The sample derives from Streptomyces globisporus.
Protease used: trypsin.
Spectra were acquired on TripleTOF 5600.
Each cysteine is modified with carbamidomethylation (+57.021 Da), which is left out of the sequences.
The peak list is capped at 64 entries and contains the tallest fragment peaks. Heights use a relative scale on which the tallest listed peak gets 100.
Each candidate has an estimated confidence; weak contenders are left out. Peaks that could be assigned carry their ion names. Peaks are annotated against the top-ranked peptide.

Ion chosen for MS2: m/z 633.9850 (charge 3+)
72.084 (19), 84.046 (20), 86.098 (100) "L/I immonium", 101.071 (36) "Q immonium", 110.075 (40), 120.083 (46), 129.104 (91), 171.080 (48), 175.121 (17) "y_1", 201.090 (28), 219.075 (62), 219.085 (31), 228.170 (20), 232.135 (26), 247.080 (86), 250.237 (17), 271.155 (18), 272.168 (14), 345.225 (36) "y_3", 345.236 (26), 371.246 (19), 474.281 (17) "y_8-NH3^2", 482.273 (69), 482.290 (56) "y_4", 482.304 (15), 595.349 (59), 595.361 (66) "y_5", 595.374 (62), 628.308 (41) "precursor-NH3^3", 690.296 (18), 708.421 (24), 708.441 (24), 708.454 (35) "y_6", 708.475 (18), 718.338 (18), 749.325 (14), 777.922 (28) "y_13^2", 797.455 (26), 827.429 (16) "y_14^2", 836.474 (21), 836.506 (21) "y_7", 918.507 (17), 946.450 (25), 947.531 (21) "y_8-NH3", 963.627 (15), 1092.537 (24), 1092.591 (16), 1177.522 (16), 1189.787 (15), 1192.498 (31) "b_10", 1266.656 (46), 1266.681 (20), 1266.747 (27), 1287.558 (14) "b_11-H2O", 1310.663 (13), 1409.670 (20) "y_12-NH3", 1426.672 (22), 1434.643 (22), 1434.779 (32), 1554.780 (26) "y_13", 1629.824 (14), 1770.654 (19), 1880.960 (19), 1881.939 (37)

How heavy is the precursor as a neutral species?
Take the m/z, subtract 1.00728, multiply what remains by 3, and you get 1898.933 Da.

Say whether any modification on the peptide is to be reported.
The answer is no.

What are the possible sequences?
* DMVKDMTDQQILHLGR 99%

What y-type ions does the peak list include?
y1, y3, y4, y5, y6, y7, y13 and y14.

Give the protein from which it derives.
Pyruvate dehydrogenase E1 component (SGL43_01488, A0ABN8UZM7), residues 361 to 376 (other genes whose proteins hold it: 1).

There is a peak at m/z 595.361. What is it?
The ion observed at m/z 595.361 is y_5. It represents the last 5 residues (LHLGR), charge 1+.

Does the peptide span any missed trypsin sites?
The chain stayed uncut after K4, which makes 1.